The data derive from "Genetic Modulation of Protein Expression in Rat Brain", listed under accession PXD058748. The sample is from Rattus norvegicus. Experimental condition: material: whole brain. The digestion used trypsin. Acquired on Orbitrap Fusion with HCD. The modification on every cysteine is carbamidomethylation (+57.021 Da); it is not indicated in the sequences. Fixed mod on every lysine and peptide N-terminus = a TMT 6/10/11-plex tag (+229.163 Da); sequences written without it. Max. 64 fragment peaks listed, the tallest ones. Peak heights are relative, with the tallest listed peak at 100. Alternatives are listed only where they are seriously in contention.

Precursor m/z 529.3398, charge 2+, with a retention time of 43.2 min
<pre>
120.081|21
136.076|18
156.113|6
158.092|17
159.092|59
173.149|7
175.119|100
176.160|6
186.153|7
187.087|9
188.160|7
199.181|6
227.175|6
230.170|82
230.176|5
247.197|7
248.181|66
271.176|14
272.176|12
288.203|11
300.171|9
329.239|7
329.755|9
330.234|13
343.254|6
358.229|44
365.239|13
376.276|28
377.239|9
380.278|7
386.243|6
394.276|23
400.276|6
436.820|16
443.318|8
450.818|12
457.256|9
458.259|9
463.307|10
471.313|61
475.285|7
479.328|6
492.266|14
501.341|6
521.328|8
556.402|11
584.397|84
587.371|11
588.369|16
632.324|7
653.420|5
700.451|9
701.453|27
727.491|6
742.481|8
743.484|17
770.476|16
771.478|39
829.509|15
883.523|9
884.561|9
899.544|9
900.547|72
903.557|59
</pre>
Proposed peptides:
- GLALWIR | toss-up
- GLALIWR | long shot
The peaks leave doubt about the order of one residue pair.
Measured neutral mass: 1056.665 Da
Identified fragments, assuming the first: 158.092 [y(1)-NH3]; 159.092 [imm(W)]; 175.119 [y(1)]; 230.170 [tag ion]; 271.176 [y(2)-NH3]; 288.203 [y(2)]; 386.243 [y(6)²⁺]; 400.276 [b(2)]; 443.318 [a(3)]; 457.256 [y(3)-NH3]; 471.313 [b(3)]; 556.402 [a(4)]; 584.397 [b(4)]; 587.371 [y(4)]; 742.481 [a(5)]; 770.476 [b(5)]